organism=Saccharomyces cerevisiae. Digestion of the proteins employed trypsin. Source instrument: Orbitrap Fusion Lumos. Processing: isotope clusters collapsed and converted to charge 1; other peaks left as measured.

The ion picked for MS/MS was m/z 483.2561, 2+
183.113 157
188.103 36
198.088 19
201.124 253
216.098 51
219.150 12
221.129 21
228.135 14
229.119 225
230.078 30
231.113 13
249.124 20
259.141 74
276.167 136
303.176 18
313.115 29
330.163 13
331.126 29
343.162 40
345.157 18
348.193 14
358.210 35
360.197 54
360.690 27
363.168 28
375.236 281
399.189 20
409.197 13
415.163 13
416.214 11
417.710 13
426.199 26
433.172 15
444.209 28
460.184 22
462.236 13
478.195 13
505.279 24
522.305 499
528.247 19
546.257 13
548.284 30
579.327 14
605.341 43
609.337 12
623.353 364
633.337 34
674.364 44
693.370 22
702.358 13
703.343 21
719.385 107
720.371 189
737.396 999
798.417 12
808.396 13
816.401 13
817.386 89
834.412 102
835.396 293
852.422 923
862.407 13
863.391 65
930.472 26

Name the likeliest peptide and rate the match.
  LDNTFVTR, probability 99%

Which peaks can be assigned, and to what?
188.103 internal NT-CO; 198.088 internal NT-H2O; 201.124 a2; 216.098 internal NT; 221.129 internal TF-CO; 229.119 b2; 230.078 internal DN; 231.113 internal TF-H2O; 249.124 internal TF; 259.141 y2-NH3; 276.167 y2; 303.176 y5-H2O²⁺; 313.115 internal DNT-H2O; 331.126 internal DNT; 343.162 b3; 345.157 internal NTF-H2O; 348.193 internal TFV; 358.210 y3-NH3; 360.197 y6-H2O²⁺; 360.690 y6-NH3²⁺; 363.168 internal NTF; 375.236 y3; 416.214 a4; 417.710 y7-H2O²⁺; 426.199 b4-H2O; 444.209 b4; 462.236 internal NTFV; 478.195 internal DNTF; 505.279 y4-NH3; 522.305 y4; 605.341 y5-H2O; 623.353 y5; 719.385 y6-H2O; 720.371 y6-NH3; 737.396 y6; 834.412 y7-H2O; 835.396 y7-NH3; 852.422 y7

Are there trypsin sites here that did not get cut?
No missed cleavages.

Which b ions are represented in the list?
b2, b3 and b4.